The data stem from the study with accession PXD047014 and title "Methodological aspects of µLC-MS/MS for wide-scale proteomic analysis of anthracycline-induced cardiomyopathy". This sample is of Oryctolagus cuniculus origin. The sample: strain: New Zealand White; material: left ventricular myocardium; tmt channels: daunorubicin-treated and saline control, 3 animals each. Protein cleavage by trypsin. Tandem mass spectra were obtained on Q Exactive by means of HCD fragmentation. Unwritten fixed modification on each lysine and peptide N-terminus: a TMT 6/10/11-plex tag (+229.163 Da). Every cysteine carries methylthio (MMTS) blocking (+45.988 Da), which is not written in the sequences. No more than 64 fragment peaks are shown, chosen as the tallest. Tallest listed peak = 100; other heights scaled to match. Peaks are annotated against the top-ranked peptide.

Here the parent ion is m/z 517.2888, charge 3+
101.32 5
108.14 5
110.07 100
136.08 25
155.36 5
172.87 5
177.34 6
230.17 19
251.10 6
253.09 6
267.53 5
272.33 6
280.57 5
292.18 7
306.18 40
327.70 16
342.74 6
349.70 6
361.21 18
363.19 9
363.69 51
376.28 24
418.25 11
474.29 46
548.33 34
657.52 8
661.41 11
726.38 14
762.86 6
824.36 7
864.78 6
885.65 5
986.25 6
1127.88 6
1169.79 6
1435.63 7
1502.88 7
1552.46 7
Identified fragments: y1+ 376.28, y3+ 548.33, y4+ 661.41, b1+ 361.21, b2+ 474.29, b3++ 306.18, b4+ 726.38, b4++ 363.69, int. HD 253.09, imm(H) 110.07, imm(Y) 136.08, tag ion 230.17
ID: MLHDYIGDK
Conf.: 0.99
Modifications: only the fixed ones; Chemical formula: C64[13C]8H114N14[15N]2O19S; Theoretical neutral mass: 1548.8376 Da; Matched intensity: 69%; Bonds covered: 7 of 8; Organism: Oryctolagus cuniculus; Precursor neutral mass: 1548.845 Da